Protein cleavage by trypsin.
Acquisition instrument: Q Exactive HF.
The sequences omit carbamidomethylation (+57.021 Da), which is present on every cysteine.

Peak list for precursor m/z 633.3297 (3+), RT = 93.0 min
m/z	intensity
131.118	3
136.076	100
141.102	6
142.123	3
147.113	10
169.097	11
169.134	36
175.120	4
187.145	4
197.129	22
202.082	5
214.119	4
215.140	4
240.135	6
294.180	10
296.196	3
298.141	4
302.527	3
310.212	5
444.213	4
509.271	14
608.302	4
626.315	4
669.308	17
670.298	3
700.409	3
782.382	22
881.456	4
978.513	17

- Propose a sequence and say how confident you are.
  LTVNSEIYPVLCGSAFK - 0.99

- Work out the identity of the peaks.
  136.08 = imm. Y, 147.11 = y1, 187.15 = a2, 197.13 = b2-H2O, 202.08 = internal NS, 214.12 = internal VN, 215.14 = b2, 294.18 = y2, 296.20 = b3-H2O, 310.21 = internal PVL, 509.27 = y5, 626.32 = b6-H2O, 669.31 = y6, 782.38 = y7, 881.46 = y8, 978.51 = y9

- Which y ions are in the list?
  y1, y2, y5, y6, y7, y8 and y9.